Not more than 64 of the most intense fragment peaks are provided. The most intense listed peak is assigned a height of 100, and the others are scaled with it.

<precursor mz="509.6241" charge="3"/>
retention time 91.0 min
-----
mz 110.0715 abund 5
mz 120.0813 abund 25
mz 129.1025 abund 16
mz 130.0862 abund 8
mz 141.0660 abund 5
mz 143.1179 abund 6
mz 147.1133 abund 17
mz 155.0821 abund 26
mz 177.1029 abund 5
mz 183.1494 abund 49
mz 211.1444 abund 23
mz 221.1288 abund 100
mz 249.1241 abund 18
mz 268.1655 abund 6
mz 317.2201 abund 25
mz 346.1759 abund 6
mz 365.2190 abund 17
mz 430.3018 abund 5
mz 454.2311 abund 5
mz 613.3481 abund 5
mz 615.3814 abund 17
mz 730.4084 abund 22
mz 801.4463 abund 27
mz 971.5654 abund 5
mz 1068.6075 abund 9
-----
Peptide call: TFPIPGIADNAIGLK
Match confidence: confident, 99%
Also possible: n/a
Mods: none; Calculated monoisotopic mass: 1525.8504 Da; Precursor error: +0.0 ppm; Backbone bonds with an ion: 10 of 14; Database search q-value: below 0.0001; Measured neutral mass: 1525.850 Da; Residues whose order the peaks leave open: T1-F2, G6-I7, N10-A11, G13-L14
Interpreted peaks: a2 at 221.13, internal-PI-CO at 183.15, y8 at 801.45, internal-PG at 155.08, y3 at 317.22, F immonium at 120.08, internal-PI at 211.14, y7 at 730.41, b2 at 249.12, y6 at 615.38, y1 at 147.11, internal-PIPG at 365.22, y1-H2O at 129.10, y11 at 1068.61, y1-NH3 at 130.09, internal-IPG at 268.17, b3 at 346.18, y10 at 971.57, y4 at 430.30, internal-PGIAD at 454.23

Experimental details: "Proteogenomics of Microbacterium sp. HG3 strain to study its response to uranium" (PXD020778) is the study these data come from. Species of origin: Microbacterium sp. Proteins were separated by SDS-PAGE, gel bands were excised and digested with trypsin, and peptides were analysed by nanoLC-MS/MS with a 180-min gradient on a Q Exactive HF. Recorded for this sample: strain: HG3. The protein sample was treated with trypsin for digestion. Measured on Q Exactive HF.